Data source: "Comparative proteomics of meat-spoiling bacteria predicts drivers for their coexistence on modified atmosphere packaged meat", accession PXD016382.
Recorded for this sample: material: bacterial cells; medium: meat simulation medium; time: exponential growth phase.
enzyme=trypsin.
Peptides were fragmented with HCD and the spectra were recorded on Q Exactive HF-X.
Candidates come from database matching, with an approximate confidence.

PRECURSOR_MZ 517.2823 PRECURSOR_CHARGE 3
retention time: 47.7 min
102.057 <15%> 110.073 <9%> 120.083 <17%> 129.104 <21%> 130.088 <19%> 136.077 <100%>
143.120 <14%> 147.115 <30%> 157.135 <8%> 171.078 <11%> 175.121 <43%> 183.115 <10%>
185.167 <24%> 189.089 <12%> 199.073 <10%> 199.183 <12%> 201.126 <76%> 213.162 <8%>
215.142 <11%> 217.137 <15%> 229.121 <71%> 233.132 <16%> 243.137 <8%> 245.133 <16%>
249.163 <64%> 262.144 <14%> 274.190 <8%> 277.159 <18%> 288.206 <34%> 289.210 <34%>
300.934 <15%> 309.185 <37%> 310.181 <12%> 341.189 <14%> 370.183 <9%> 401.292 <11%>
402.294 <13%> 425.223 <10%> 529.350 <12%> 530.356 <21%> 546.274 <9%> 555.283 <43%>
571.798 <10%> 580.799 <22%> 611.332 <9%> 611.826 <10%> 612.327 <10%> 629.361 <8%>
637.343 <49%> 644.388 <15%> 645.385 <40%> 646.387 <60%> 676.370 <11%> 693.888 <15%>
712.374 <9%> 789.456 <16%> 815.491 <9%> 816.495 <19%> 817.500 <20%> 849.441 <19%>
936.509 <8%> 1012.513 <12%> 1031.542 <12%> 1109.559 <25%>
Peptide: VEVLPYHTMGLYK
Confidence: almost certain, 99%
Elemental formula: C73H112N16O19S; Theoretical neutral mass: 1548.8010 Da; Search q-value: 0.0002; Neutral mass: 1548.825 Da; Order not shown by the fragments: V1-E2, M9-L11
Peak identities: 136.077 imm. Y; 201.126 a2+; 229.121 b2+; 555.283 y9++; 147.115 y1+; 1109.559 y9+; 129.104 y1-H2O+; 849.441 y7+; 130.088 y1-NH3+; 102.057 imm. E; 310.181 y2+; 1012.513 y8+; 612.327 y10++ M+1; 611.826 y10++; 425.223 y7++; 546.274 y9-H2O++; 712.374 y6+; 611.332 y5+; 110.073 imm. H